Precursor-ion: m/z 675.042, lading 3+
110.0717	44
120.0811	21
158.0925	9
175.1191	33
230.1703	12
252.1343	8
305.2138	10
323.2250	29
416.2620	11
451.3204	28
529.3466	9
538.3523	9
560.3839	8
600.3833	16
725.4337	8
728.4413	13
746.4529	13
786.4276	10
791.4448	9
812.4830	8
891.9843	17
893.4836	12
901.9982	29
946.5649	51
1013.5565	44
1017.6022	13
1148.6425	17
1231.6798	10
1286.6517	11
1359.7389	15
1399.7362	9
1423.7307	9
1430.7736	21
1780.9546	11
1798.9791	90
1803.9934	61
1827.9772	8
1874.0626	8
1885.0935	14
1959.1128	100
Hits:
- [TMTpro]-VRISADAMM[Oxidation]QALLGAR (prob. 90%)
- [TMTpro]-VRISADAM[Oxidation]MQALLGAR (prob. 10%)
Molecular formula: C79[13C]7H152N24[15N]2O25S2
Calculated monoisotopic mass: 2022.1039 Da
Cleavages seen: 9 of 15
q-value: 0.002
Observed mass: 2022.104 Da
Order not fixed by the main ion series: V1-R2, I3-D6, L13-A15
Fragment ions, assuming the first: 946.56 -> b6, 1013.56 -> y10-CH4SO, 175.12 -> y1, 1430.77 -> b11-CH4SO, 1148.64 -> b8, 600.38 -> y6, 1359.74 -> b10-CH4SO, 728.44 -> y7, 1017.60 -> b7, 416.26 -> y4, 1286.65 -> y13-CH4SO, 305.21 -> tag ion, 1231.68 -> b9-CH4SO, 158.09 -> y1-NH3, 1423.73 -> b10, 529.35 -> y5, 1399.74 -> y14-CH4SO, 560.38 -> b2

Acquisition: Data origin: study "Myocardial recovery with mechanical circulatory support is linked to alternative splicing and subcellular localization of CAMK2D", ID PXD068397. Sample organism: Homo sapiens. Proteolysis was carried out with trypsin. MS used: Q Exactive HF-X. Multiply charged fragments may be listed at their singly charged m/z, since the data were charge-deconvoluted.